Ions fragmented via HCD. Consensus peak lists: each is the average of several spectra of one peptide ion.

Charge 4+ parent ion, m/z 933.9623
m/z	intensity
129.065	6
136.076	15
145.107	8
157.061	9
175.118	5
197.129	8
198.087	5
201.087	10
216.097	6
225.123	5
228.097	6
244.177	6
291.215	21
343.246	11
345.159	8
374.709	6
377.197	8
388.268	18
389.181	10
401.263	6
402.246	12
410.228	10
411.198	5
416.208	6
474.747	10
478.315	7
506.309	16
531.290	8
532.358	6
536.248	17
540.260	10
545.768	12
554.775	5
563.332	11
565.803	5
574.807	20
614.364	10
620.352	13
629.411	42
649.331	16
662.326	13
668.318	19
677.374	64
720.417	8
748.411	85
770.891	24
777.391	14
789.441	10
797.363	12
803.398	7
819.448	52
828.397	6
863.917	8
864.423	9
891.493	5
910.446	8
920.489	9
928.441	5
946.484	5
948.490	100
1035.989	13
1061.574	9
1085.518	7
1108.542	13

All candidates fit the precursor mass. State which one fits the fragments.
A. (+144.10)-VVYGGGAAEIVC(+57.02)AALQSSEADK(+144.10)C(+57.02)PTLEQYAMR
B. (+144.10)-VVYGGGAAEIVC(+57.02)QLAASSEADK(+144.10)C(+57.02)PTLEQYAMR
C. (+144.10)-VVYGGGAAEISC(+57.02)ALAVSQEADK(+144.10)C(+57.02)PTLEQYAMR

It's C: (+144.10)-VVYGGGAAEISC(+57.02)ALAVSQEADK(+144.10)C(+57.02)PTLEQYAMR. Match counts for b and y ions: 22 for A, 22 for B and 24 for C.

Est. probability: 99%
Peak annotations: {"b9+": 948.49, "b7+": 748.41, "b6+": 677.37, "b8+": 819.45, "y11++": 770.89, "y5+": 668.32, "b3+": 506.31, "imm(Y)": 136.08, "b5+": 620.35, "y16++": 1035.99, "y9+": 1108.54, "y9-H2O++": 545.77, "y6+": 797.36, "b2+": 343.25, "b4+": 563.33, "y4+": 540.26, "int AE": 201.09, "y13++ iso1": 864.42, "a9+": 920.49, "b10+": 1061.57, "a7+": 720.42, "y3+": 377.20, "int C(+57.02)AL": 345.16, "tag ion": 145.11, "y13++": 863.92, "y7+": 910.45, "a3+": 478.32, "y17++": 1085.52, "y12++": 828.40, "b1+": 244.18, "int SQ": 216.10, "int GA": 129.07, "y9++": 554.78, "int SQ-H2O": 198.09, "y1+": 175.12, "y14++": 928.44}